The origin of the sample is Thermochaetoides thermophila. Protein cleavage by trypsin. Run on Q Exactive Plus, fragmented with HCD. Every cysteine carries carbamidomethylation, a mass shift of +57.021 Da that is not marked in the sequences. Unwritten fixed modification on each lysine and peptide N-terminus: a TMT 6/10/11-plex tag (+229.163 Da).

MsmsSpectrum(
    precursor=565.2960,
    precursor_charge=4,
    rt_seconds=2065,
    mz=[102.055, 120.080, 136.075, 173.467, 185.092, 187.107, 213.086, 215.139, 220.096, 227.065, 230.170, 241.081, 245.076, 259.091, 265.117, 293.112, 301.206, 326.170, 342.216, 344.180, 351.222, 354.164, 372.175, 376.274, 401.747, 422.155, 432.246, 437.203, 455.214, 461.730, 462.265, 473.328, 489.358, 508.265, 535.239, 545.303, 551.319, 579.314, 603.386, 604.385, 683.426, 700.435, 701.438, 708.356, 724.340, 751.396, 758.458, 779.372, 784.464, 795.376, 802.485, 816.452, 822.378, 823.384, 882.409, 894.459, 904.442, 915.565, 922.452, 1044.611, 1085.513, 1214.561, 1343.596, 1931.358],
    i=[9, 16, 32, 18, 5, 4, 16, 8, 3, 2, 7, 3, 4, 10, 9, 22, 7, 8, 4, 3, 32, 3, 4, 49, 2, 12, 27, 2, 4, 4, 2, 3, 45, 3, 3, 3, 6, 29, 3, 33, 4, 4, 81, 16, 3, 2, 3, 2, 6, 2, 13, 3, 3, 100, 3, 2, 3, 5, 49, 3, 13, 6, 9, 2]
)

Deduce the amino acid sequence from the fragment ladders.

With a charge of 4+, the precursor at m/z 565.2960 amounts to 2257.155 Da as a neutral molecule.

Reading the y ions from the C-terminus, with water plus a proton (19.018) as the start:
y1 376.274: +357.256 = K(+229.16)
y2 489.358: +113.084 = L/I
y3 604.385: +115.027 = D
y4 701.438: +97.053 = P
y5 802.485: +101.047 = T
y6 915.565: +113.080 = L/I
y7 1044.611: +129.046 = E
Mass difference, last y ion to MH+: 1213.55 = a stretch that the mass alone does not identify

Reading from the N-terminal end, the b series starts at a proton (1.007):
b1 301.206: +300.199 = A with the terminal +229.16
b2 432.246: +131.040 = M
b3 579.314: +147.068 = F
b4 708.356: +129.042 = E
b5 823.384: +115.028 = D
b6 922.452: +99.068 = V
b7 1085.513: +163.061 = Y
b8 1214.561: +129.048 = E
b9 1343.596: +129.035 = E

The peptide assignment is AMFEDVYEELTPDLK, for which the calculated mass is 2257.159 Da. The masses do not tell L from I, so that choice is not read from the ladders.

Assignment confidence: very high, 99%
Matched peaks: 376.274: y1, 489.358: y2, 604.385: y3, 701.438: y4, 351.222: y4(2+), 802.485: y5, 401.747: y5(2+), 915.565: y6, 1044.611: y7, 301.206: b1, 432.246: b2, 579.314: b3, 708.356: b4, 823.384: b5, 922.452: b6, 1085.513: b7, 1214.561: b8, 1343.596: b9, 683.426: y4-H2O, 342.216: y4-H2O(2+), 904.442: b6-H2O, 551.319: a3, 894.459: a6, 185.092: int PD-CO, 213.086: int PD, 215.139: int LT, 227.065: int ED-H2O, 241.081: int EE-H2O, 245.076: int ED, 259.091: int EE, 265.117: int YE-CO, 293.112: int YE, 326.170: int PDL, 344.180: int ELT, 354.164: int EEL-H2O, 372.175: int EEL, 422.155: int YEE, 535.239: int YEEL, 102.055: Imm-E, 120.080: Imm-F, 136.075: Imm-Y, 230.170: intact tag